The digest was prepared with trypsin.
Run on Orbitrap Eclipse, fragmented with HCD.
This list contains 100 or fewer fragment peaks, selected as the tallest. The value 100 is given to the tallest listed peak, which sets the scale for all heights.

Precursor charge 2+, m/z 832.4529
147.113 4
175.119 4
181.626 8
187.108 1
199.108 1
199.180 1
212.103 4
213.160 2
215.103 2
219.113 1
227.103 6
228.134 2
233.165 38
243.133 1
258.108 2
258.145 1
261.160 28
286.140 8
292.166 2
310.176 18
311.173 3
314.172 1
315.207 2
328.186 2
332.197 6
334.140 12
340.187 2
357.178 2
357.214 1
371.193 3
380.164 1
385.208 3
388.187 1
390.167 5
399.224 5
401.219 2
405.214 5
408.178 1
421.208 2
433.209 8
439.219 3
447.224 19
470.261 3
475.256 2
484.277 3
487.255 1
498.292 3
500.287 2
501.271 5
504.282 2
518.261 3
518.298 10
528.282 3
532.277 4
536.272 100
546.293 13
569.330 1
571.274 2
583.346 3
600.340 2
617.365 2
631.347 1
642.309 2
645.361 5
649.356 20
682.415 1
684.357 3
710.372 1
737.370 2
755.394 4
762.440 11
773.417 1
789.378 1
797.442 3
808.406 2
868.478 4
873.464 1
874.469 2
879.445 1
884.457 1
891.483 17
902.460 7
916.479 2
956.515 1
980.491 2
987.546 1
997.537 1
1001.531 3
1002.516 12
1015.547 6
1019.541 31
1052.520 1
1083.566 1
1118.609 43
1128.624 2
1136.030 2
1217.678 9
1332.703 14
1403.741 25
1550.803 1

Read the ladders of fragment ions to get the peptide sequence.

Precursor at m/z 832.4529 and 2+, hence neutral mass 1662.891 Da.

Series: y; read from: C-terminus; start: water plus a proton (19.018):
y1 147.113: +128.095 = K
y2 310.176: +163.063 = Y
y3 439.219: +129.043 = E
y4 536.272: +97.053 = P
y5 649.356: +113.084 = L/I
y6 762.440: +113.084 = L/I
y7 891.483: +129.043 = E
y8 1019.541: +128.058 = Q
y9 1118.609: +99.068 = V
y10 1217.678: +99.069 = V
y11 1332.703: +115.025 = D
y12 1403.741: +71.038 = A
y13 1550.803: +147.062 = F
Difference between MH+ and the last y ion: 113.10 = L/I

b series | from N-terminus | start H+ (1.007):
b2 261.160: +260.153 = a gap (could be F + L/I, in either order)
b3 332.197: +71.037 = A
b4 447.224: +115.027 = D
b5 546.293: +99.069 = V
b6 645.361: +99.068 = V
b7 773.417: +128.056 = Q
b8 902.460: +129.043 = E
b9 1015.547: +113.087 = L/I
b10 1128.624: +113.077 = L/I

Peptide match LFADVVQELLPEYK; calc. mass 1662.887 Da. The ladders do not distinguish L from I.

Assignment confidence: 99%
Peak assignments: 147.11 y1+ +K, 310.18 y2+ +Y, 439.22 y3+ +E, 536.27 y4+ +P, 649.36 y5+ +L, 762.44 y6+ +L, 891.48 y7+ +E, 1019.54 y8+ +Q, 1118.61 y9+ +V, 1217.68 y10+ +V, 1332.70 y11+ +D, 1403.74 y12+ +A, 1550.80 y13+ +F, 261.16 b2+ +LF, 332.20 b3+ +A, 447.22 b4+ +D, 546.29 b5+ +V, 645.36 b6+ +V, 773.42 b7+ +Q, 902.46 b8+ +E, 1015.55 b9+ +L, 1128.62 b10+ +L, 292.17 y2-H2O+, 421.21 y3-H2O+, 518.26 y4-H2O+, 631.35 y5-H2O+, 873.46 y7-H2O+, 1001.53 y8-H2O+, 1002.52 y8-NH3+, 501.27 y8-H2O++, 600.34 y10-H2O++, 528.28 b5-H2O+, 884.46 b8-H2O+, 997.54 b9-H2O+, 233.17 a2+, 518.30 a5+, 617.37 a6+, 874.47 a8+, 987.55 a9+, 187.11 DV-CO internal, 199.11 PE-CO internal, 215.10 DV internal, 219.11 FA internal, 227.10 PE internal, 228.13 VQ internal, 243.13 EL internal, 258.11 QE internal, 286.14 ADV internal, 314.17 DVV internal, 334.14 FAD internal, 340.19 LPE internal, 357.18 VQE internal, 371.19 QEL internal, 385.21 ADVV internal, 390.17 PEY internal, 433.21 FADV internal, 470.26 VQEL internal, 484.28 QELL internal